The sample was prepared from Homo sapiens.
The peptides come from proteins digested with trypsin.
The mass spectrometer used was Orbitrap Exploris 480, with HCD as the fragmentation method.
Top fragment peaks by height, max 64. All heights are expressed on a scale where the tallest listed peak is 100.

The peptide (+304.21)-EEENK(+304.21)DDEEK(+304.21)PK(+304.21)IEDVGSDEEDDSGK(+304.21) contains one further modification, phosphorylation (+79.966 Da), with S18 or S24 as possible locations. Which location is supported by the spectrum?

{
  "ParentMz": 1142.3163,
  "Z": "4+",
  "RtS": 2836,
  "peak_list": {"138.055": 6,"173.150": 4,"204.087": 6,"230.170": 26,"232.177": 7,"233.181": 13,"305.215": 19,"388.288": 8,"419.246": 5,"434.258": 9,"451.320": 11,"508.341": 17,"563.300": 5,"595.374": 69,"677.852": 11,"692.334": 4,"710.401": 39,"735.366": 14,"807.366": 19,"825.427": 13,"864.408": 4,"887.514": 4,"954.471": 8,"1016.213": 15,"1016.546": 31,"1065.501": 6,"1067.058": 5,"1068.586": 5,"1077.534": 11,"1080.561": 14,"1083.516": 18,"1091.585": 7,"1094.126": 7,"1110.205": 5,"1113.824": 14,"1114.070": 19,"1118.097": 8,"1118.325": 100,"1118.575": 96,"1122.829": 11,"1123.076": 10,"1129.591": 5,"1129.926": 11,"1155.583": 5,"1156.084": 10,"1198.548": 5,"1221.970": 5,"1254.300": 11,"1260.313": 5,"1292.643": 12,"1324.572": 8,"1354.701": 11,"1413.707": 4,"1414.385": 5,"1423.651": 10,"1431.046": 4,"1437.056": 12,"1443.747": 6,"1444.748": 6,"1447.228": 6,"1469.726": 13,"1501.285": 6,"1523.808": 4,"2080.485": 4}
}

The modification lies on S18, hence (+304.21)-EEENK(+304.21)DDEEK(+304.21)PK(+304.21)IEDVGS(+79.97)DEEDDSGK(+304.21). The modification must be on S18, not on S24, to fit y3 at 595.374, y4 at 710.401 and y7 at 1083.516.

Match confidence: confident, 99%
Annotated peaks: 305.215 tag ion; 434.258 b1; 451.320 y1; 508.341 y2; 563.300 b2; 595.374 y3; 710.401 y4; 825.427 y5; 887.514 int(PK(+304.21)IED); 954.471 y6; 1065.501 y7-H2O; 1083.516 y7; 1110.205 y21(3+); 1155.583 y16-H3PO4(2+); 1156.084 y16-H3PO4(2+)+i; 1198.548 y8; 1254.300 y22(3+); 1423.651 y11-H3PO4